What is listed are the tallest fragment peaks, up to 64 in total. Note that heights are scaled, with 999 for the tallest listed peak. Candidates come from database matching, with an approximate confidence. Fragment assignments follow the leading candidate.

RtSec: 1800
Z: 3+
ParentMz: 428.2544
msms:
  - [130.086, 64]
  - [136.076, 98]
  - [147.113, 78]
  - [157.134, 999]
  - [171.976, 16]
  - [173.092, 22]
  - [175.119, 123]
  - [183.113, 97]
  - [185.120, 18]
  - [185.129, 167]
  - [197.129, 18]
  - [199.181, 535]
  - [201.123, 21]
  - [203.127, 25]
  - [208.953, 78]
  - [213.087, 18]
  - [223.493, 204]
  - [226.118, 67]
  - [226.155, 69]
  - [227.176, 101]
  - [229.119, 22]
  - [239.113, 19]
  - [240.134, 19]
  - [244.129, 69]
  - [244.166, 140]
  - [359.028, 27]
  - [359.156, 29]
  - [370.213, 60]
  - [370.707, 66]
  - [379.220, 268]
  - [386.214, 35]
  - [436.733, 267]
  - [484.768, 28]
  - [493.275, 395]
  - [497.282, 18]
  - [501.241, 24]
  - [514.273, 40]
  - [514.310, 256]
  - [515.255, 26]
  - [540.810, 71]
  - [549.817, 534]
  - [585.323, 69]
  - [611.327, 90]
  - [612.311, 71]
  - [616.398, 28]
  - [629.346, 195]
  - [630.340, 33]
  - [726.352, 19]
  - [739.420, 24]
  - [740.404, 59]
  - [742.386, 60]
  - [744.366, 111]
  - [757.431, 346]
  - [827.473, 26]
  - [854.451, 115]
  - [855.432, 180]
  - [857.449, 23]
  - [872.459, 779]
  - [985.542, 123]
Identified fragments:
mz,ion
147.113,y1 +K
244.166,y2 +P
514.310,y4 +RN
757.431,y6 +KD
379.220,y6^2
872.459,y7 +D
436.733,y7^2
985.542,y8 +I
493.275,y8^2
549.817,y9^2 +L
185.129,b2 +AI
130.086,y1-NH3
226.155,y2-H2O
497.282,y4-NH3
611.327,y5-H2O
612.311,y5-NH3
739.420,y6-H2O
740.404,y6-NH3
370.213,y6-H2O^2
370.707,y6-NH3^2
854.451,y7-H2O
855.432,y7-NH3
540.810,y9-H2O^2
157.134,a2
199.181,internal-IL-CO
201.123,internal-ID-CO
227.176,internal-IL
229.119,internal-ID
244.129,internal-DK
359.156,internal-DKD
514.273,internal-KDRN
515.255,internal-DKDR
Peptide: AILIDKDRNPK (99%)
Formula: C56H99N17O17; Calculated mass: 1281.7405 Da; Precursor mass error: +0.7 ppm; Bonds covered: 7 of 10; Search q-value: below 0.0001; Source protein: 3-hydroxyisobutyryl-CoA hydrolase (KK1_013431, A0A151TJ75); Residues: 297-307; Neutral mass: 1281.741 Da

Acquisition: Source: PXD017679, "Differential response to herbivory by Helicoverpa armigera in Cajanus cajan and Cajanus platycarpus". Sample origin: Cajanus cajan. Cleaved with trypsin. Spectra were acquired on Q Exactive HF.